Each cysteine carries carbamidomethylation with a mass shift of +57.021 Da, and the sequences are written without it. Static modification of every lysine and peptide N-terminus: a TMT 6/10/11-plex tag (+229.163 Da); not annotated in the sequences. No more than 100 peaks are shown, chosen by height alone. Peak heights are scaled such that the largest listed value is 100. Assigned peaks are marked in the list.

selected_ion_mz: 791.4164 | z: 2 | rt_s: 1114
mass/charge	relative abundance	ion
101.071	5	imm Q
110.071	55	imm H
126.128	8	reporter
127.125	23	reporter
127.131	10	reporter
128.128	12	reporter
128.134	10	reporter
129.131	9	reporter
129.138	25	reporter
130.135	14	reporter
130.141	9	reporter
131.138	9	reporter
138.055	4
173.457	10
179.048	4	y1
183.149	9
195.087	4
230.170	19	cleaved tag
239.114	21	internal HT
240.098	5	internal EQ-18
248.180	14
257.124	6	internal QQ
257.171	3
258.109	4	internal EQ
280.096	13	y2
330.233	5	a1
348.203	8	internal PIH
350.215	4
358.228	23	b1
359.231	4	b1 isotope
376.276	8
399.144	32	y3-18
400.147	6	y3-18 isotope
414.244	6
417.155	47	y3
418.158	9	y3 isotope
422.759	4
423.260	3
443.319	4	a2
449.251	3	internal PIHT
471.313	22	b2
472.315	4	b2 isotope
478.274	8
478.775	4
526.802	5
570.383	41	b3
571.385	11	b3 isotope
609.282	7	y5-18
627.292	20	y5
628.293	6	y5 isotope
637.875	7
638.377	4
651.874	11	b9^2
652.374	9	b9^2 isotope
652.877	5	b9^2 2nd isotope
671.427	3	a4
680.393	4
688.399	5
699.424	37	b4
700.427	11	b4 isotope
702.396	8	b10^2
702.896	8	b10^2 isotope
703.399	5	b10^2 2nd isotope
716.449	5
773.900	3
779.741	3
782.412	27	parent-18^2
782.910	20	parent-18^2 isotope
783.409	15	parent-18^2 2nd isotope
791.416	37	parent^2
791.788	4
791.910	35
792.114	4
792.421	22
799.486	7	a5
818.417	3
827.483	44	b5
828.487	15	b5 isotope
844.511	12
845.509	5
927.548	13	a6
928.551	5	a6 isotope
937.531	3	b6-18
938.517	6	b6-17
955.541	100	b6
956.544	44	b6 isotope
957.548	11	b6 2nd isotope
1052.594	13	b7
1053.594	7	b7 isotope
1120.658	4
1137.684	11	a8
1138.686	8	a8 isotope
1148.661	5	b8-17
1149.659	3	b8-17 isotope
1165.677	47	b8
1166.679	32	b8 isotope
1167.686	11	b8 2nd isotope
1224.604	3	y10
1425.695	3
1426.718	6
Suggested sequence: QLVEQQPIHTC - confident
Modifications: only the fixed ones; Elemental formula: C65[13C]4H113N18[15N]O21S; Precursor mass error: -0.1 ppm; Source protein: Radial spoke head protein 6 homolog A (RSPH6A, Q9H0K4); Protein positions: 332-342; Organism: Homo sapiens; Measured neutral mass: 1580.818 Da; Termini: one end was not made by the enzyme

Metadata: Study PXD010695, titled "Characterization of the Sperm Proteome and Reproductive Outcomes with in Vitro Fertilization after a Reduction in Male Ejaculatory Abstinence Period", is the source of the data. The sample analysed here came from Homo sapiens. Sample conditions: material: sperm from semen; clinical group: normal. The proteins underwent trypsin digestion. Precursors were fragmented using HCD; instrument: Orbitrap Fusion.